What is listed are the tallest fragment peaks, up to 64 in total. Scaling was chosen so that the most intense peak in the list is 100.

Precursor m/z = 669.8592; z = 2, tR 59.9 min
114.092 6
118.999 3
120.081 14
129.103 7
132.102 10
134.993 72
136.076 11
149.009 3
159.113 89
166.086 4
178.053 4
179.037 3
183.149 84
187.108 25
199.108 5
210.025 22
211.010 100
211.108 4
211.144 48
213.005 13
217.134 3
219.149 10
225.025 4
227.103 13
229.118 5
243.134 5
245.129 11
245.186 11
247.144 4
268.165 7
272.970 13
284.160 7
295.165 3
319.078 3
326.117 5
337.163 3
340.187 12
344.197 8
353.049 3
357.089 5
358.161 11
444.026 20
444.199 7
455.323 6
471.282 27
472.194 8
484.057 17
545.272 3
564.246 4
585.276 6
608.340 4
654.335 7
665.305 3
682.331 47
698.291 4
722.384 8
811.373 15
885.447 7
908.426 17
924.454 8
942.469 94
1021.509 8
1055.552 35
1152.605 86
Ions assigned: 132.102 [y1 +L] | 245.186 [y2 +L] | 471.282 [y4 +PE] | 608.340 [y5 +H] | 722.384 [y6 +N] | 885.447 [y7 +Y] | 942.469 [y8 +G] | 1055.552 [y9 +I] | 1152.605 [y10 +P] | 187.108 [b2 +SV] | 284.160 [b3 +P] | 114.092 [y1-H2O] | 924.454 [y8-H2O] | 159.113 [a2] | 268.165 [int PIG] | 340.187 [int PEL] | 472.194 [int GYNH] | 545.272 [int PIGYN] | 682.331 [int PIGYNH] | 136.076 [imm(Y)]
Assignment: SVPIGYNHPELL
How sure: 85%
Not ruled out: SVPLGYNHPELL, probability 10%
The I/L forms fit the peaks equally well.
PTMs: none
Molecular formula: C62H95N15O18
Precursor mass error: +4.4 ppm
Intensity explained: 46%
Neutral mass: 1337.704 Da

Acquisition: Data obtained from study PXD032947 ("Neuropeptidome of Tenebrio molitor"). Sampled organism(s): Tenebrio molitor. Peptidomic survey of neuropeptides, neuropeptide-like peptides and protein hormones in the central nervous system of the mealworm beetle, combining transcriptome-based precursor prediction with mass spectrometry. This deposited run is a nanoLC-MS/MS analysis of a nervous tissue extract for peptide identification, without experimental groups. Protease treatment was omitted before the peptides were measured. Acquisition was done on Q Exactive.